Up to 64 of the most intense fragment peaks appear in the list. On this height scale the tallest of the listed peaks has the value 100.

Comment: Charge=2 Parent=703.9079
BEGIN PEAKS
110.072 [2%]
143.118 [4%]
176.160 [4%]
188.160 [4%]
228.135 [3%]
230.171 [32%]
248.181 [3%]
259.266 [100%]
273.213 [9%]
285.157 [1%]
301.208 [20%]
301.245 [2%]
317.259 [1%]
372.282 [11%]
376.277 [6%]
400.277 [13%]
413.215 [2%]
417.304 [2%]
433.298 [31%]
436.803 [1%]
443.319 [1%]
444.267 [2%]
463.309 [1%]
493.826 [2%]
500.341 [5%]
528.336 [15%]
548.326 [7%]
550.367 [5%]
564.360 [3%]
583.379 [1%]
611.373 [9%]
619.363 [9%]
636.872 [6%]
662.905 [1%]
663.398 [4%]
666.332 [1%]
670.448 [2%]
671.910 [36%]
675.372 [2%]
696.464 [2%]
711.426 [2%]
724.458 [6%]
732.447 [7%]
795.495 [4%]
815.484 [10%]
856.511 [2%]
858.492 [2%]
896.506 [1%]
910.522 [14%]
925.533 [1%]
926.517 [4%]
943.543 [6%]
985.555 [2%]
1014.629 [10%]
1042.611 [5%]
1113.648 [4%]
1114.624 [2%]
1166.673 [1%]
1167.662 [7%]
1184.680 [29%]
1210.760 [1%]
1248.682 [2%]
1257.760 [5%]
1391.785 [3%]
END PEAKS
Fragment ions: 376.277 is y1 | 433.298 is y2 | 548.326 is y3 | 619.363 is y4 | 732.447 is y5 | 301.208 is b1 | 400.277 is b2 | 528.336 is b3 | 675.372 is b4 | 815.484 is y6-CH4SO | 943.543 is y7-CH4SO | 1042.611 is y8-CH4SO | 611.373 is b4-CH4SO | 724.458 is b5-CH4SO | 795.495 is b6-CH4SO | 910.522 is b7-CH4SO | 273.213 is a1 | 372.282 is a2 | 500.341 is a3 | 671.910 is precursor-CH4SO++ | 230.171 is tag ion
Putative peptide: [TMT6plex]-AVQM[Oxidation]LAN[Deamidated]GK[TMT6plex]
Confidence in the match: confident
Other possibilities: none in contention
Mods: a TMT 6/10/11-plex tag on the N-terminus, oxidation on M4, deamidation on N7 and a TMT 6/10/11-plex tag on K9
Matched intensity: 52%
Bonds covered: 8 of 8
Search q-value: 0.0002
Precursor neutral mass: 1405.801 Da

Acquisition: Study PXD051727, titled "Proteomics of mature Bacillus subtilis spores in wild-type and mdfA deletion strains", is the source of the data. The origin of the sample is Bacillus subtilis PY79. The sample: strain: PY79; material: mature spores; extract: high pH reversed-phase peptide fraction; fraction: 4. The digestion used trypsin. Source instrument: Orbitrap Fusion.